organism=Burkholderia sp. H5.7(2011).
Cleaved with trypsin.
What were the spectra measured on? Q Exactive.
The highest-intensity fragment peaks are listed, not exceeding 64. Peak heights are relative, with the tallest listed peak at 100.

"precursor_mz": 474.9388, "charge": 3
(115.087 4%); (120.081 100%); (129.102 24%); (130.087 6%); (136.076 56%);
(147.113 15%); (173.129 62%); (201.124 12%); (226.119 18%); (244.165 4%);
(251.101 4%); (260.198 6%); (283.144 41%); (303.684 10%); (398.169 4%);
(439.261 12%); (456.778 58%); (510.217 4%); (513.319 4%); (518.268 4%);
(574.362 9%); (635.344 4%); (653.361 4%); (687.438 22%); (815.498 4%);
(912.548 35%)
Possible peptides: {"FYSLPQLGKELK": "very high"}
Mods: none
Formula: C68H107N15O18
Calculated monoisotopic mass: 1421.7919 Da
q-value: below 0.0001
Measured neutral mass: 1421.795 Da
Order taken from the database: F1-S3, G8-E10
Fragment assignments: 120.081 (F immonium), 129.102 (y1-18), 130.087 (y1-17), 136.076 (Y immonium), 147.113 (y1), 173.129 (int. SL-28), 201.124 (int. SL), 226.119 (int. PQ), 251.101 (int. YS), 260.198 (y2), 283.144 (a2), 398.169 (b3), 456.778 (y8^2), 513.319 (y9^2), 574.362 (y5), 653.361 (int. PQLGKE), 687.438 (y6), 815.498 (y7), 912.548 (y8)